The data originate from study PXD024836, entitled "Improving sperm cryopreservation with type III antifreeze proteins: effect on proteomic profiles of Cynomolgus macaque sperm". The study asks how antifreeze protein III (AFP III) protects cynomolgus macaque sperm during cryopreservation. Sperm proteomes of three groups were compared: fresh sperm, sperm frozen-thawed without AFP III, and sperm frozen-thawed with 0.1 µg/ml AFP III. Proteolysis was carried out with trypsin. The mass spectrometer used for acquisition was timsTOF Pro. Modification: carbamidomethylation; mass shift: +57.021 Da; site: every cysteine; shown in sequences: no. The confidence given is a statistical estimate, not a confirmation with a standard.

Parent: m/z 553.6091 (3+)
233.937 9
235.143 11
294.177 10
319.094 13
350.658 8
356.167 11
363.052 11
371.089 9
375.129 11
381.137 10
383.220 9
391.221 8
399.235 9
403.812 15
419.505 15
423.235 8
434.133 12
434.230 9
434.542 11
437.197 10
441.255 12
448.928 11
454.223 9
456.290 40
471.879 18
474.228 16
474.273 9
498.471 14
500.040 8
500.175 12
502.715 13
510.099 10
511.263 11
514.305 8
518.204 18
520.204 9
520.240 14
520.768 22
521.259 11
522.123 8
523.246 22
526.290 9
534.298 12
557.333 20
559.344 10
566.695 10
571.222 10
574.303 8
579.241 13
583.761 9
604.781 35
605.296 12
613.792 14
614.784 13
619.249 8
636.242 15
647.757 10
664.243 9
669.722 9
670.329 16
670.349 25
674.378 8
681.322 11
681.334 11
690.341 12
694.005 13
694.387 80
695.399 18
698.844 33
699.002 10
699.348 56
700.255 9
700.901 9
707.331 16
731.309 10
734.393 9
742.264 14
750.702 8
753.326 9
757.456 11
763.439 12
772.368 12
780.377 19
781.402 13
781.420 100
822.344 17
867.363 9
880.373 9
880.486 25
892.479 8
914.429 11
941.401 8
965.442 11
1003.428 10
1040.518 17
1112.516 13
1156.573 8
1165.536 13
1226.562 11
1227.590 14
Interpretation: VYGIADCVSHTPALR (prob. 0.99)
Modified residues: only the fixed ones
Calculated mass: 1657.8246 Da
Error: -11.5 ppm
Intensity explained: 38%
Cleavages seen: 10 of 14
What each peak is:
y4	456.290
y5	557.333
y6	694.387
y7	781.420
y7 2+	391.221
y8	880.486
y9	1040.518
y9 2+	520.768
y11	1226.562
y11 2+	613.792
y12 2+	670.349
y13 2+	698.844
y14 2+	780.377
b9	965.442
y11-H2O 2+	604.781
y13-NH3 2+	690.341
a2	235.143
internal-DCV	375.129
y13 2+ isotope	699.348